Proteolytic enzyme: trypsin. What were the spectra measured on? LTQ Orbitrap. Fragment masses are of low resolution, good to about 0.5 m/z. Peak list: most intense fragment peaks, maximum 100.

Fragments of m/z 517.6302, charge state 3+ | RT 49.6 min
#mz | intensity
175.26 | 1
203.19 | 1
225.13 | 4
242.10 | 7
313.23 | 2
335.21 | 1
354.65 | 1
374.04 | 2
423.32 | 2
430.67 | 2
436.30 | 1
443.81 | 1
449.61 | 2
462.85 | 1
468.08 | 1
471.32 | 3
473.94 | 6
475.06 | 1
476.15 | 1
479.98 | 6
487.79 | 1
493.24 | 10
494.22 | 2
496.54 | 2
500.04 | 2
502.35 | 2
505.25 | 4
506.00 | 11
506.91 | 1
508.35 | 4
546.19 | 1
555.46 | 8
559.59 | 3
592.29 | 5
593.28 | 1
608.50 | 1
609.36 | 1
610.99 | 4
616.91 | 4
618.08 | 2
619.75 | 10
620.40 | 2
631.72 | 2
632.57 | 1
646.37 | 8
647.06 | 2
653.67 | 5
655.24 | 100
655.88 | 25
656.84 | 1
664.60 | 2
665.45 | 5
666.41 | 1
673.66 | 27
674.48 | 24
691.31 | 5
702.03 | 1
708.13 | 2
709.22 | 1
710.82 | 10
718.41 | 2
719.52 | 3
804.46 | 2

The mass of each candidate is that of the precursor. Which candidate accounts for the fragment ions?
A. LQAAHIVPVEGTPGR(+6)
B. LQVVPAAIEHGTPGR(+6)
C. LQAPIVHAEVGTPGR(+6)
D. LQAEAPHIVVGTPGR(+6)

D

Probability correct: 99%
Interpreted peaks: 493.24: y5 | 691.31: y7 | 804.46: y8 | 555.46: y11++ | 619.75: y12++ | 655.24: y13++ | 719.52: y14++ | 242.10: b2 | 313.23: b3 | 430.67: b8++ | 225.13: b2-NH3 | 710.82: y14-NH3++ or y14-H2O++ | 494.22: y5 isotope